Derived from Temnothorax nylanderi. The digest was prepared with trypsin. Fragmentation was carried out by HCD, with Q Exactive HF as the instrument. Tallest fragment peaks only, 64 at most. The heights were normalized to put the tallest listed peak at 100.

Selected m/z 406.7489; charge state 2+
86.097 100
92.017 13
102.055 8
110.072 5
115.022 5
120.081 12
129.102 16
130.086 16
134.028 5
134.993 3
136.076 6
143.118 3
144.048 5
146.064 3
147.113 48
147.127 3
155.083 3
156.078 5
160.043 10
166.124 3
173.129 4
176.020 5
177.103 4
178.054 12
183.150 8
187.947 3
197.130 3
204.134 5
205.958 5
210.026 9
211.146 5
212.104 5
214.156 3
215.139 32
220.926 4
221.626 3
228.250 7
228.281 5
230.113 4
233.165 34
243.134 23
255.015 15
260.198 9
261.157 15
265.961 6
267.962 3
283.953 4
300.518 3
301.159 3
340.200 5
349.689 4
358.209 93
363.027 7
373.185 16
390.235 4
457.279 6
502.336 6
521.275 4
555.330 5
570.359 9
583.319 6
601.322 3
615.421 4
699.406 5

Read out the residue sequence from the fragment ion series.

Precursor record: m/z 406.7489 | charge 2+ | neutral mass 811.483 Da.

y series from the C-terminal end, starting value H2O + H+ (19.018):
y1 147.113: +128.095 = K
y2 204.134: +57.021 = G
y3 261.157: +57.023 = G
y4 358.209: +97.052 = P
y5 457.279: +99.070 = V
y6 570.359: +113.080 = L/I
y7 699.406: +129.047 = E
From the final y ion to the whole peptide (MH+): 113.08 = L/I

The peptide LELVPGGK is the match, with a theoretical mass of 811.480 Da. Note that the steps do not separate L from I.

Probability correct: 99%
Marked peaks: imm(L/I) at 86.10; y(4) at 358.21; y(1) at 147.11; a(2) at 215.14; b(2) at 243.13; y(1)-H2O at 129.10; y(1)-NH3 at 130.09; y(3) at 261.16; y(6) at 570.36; imm(E) at 102.06; y(5) at 457.28; int(PGG) at 212.10; y(4)-H2O at 340.20; y(2) at 204.13; y(7) at 699.41; int(VP) at 197.13; int(PG) at 155.08